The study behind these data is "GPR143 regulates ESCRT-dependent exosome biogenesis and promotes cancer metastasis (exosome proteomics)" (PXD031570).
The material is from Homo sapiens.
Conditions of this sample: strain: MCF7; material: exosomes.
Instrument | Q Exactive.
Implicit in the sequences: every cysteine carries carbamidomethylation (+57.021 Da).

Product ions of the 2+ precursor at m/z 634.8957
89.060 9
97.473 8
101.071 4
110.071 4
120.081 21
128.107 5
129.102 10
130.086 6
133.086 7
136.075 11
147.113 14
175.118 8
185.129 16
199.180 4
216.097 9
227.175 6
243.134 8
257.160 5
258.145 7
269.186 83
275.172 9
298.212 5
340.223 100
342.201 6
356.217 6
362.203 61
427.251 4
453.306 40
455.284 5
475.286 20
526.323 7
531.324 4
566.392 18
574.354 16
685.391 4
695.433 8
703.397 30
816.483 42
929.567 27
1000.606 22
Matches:
  [+42.0106]-LIALLEVLSQK [99%]
PTMs: acetylation on the N-terminus
Formula: C59H105N13O17
Precursor error: +1.3 ppm
Explained intensity: 88%
Measured neutral mass: 1267.777 Da
Peak labels:
89.060 9 unassigned
97.473 8 unassigned
101.071 4 imm. Q
110.071 4 unassigned
120.081 21 unassigned
128.107 5 a1
129.102 10 y1-H2O
130.086 6 y1-NH3
133.086 7 unassigned
136.075 11 unassigned
147.113 14 y1
175.118 8 unassigned
185.129 16 internal IA
199.180 4 internal LL-CO
216.097 9 internal SQ
227.175 6 internal LL
243.134 8 internal LE
257.160 5 y2-H2O
258.145 7 y2-NH3
269.186 83 b2
275.172 9 y2
298.212 5 internal IAL
340.223 100 b3
342.201 6 internal LEV
356.217 6 internal LLE
362.203 61 y3
427.251 4 internal ALLE
453.306 40 b4
455.284 5 internal LLEV
475.286 20 y4
526.323 7 unassigned
531.324 4 unassigned
566.392 18 b5
574.354 16 y5
685.391 4 y6-H2O
695.433 8 b6
703.397 30 y6
816.483 42 y7
929.567 27 y8
1000.606 22 y9